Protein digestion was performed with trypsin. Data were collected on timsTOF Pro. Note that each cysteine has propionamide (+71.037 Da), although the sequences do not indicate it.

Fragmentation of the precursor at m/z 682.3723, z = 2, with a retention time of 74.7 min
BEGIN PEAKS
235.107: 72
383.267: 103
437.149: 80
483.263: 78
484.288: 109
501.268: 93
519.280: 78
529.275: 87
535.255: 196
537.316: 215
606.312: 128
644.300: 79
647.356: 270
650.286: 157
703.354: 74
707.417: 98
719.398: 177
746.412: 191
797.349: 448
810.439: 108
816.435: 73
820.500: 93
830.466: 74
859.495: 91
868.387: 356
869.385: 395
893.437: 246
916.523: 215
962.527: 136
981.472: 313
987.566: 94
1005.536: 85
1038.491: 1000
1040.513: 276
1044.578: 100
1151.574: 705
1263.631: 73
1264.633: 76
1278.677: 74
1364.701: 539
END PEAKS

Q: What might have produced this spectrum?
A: {"VIIGLAFDCVDK": 0.99}

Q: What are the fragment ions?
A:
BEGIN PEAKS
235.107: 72 ?
383.267: 103 b4
437.149: 80 int. FDC
483.263: 78 ?
484.288: 109 ?
501.268: 93 ?
519.280: 78 ?
529.275: 87 ?
535.255: 196 y4
537.316: 215 ?
606.312: 128 ?
644.300: 79 ?
647.356: 270 ?
650.286: 157 y5
703.354: 74 ?
707.417: 98 ?
719.398: 177 ?
746.412: 191 ?
797.349: 448 y6
810.439: 108 ?
816.435: 73 ?
820.500: 93 ?
830.466: 74 ?
859.495: 91 ?
868.387: 356 y7
869.385: 395 y7 isotope
893.437: 246 ?
916.523: 215 ?
962.527: 136 ?
981.472: 313 y8
987.566: 94 ?
1005.536: 85 ?
1038.491: 1000 y9
1040.513: 276 ?
1044.578: 100 ?
1151.574: 705 y10
1263.631: 73 ?
1264.633: 76 ?
1278.677: 74 ?
1364.701: 539 ?
END PEAKS

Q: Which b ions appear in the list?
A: b4.